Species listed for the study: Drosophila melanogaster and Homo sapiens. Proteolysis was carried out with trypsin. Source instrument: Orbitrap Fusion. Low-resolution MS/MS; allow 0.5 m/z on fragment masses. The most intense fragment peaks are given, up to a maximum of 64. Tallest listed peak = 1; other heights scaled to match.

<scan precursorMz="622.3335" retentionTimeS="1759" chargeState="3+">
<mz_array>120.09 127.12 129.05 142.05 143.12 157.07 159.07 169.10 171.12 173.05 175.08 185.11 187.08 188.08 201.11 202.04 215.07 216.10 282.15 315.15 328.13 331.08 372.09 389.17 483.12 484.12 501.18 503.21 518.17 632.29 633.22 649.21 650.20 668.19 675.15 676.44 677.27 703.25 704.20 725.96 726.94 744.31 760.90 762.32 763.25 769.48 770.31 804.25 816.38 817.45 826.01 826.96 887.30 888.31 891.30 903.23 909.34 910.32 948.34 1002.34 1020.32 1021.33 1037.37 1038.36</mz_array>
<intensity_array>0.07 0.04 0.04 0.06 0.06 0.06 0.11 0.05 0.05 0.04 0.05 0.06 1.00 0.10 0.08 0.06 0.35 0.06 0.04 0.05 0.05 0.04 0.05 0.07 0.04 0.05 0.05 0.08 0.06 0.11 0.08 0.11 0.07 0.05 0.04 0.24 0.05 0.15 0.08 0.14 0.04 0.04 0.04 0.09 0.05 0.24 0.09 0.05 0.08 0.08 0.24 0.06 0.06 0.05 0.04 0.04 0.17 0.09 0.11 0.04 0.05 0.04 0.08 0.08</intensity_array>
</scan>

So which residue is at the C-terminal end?
Lysine, K.

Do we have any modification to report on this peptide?
No, none.

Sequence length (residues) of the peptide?
16 residues.

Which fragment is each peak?
389.17 → y3
518.17 → y4
649.21 → y5
762.32 → y6
909.34 → y7
1037.37 → y8
676.44 → y11^2+
725.96 → y12^2+
769.48 → y13^2+
826.01 → y14^2+
215.07 → b2
328.13 → b3
129.05 → y1-H2O
372.09 → y3-NH3
501.18 → y4-NH3
744.31 → y6-H2O
187.08 → a2
120.09 → F immonium
763.25 → y6 M+1
910.32 → y7 M+1

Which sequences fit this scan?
{"DVLSVSNLQFLMENKK": "99%"}

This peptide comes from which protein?
Signal recognition particle 19 kDa protein (Srp19, P49963, Drosophila melanogaster), residues 59 to 74.

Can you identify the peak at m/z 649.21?
The m/z 649.21 peak is y5, meaning the last 5 residues (MENKK), charge 1+.

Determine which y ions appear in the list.
y3, y4, y5, y6, y7, y8, y11, y12, y13 and y14.

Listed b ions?
b2 and b3.